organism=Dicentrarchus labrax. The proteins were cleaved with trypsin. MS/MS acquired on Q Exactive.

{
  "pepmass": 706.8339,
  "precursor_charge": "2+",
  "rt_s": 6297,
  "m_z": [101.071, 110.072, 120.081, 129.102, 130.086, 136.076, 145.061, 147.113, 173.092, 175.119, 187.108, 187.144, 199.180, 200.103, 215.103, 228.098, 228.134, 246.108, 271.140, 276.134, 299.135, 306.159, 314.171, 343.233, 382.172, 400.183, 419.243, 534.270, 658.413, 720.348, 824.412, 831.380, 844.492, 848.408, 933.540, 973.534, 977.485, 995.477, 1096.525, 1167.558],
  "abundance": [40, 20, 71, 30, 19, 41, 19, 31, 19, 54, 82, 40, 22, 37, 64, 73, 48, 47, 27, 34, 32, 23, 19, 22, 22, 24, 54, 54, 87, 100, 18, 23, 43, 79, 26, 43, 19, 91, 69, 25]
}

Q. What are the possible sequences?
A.
1. SGTATFQWDIMR	firm, 99%

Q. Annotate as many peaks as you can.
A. 720.348 y5 | 995.477 y7 | 848.408 y6 | 228.098 b3-H2O | 120.081 imm. F | 1096.525 y8 | 419.243 y3 | 175.119 y1 | 534.270 y4 | 246.108 b3 | 101.071 imm. Q | 276.134 FQ internal | 299.135 b4-H2O | 1167.558 y9 | 400.183 b5-H2O | 306.159 y2 | 831.380 y6-NH3 | 145.061 b2 | 173.092 TA internal

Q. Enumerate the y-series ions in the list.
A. y1, y2, y3, y4, y5, y6, y7, y8 and y9.

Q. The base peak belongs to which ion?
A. The signal at m/z 720.348 corresponds to y5, namely the last 5 residues (WDIMR), charge 1+.

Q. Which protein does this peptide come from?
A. Leucine--tRNA ligase, cytoplasmic (LOC127363473, A0A8C4GK88), residues 261 to 272.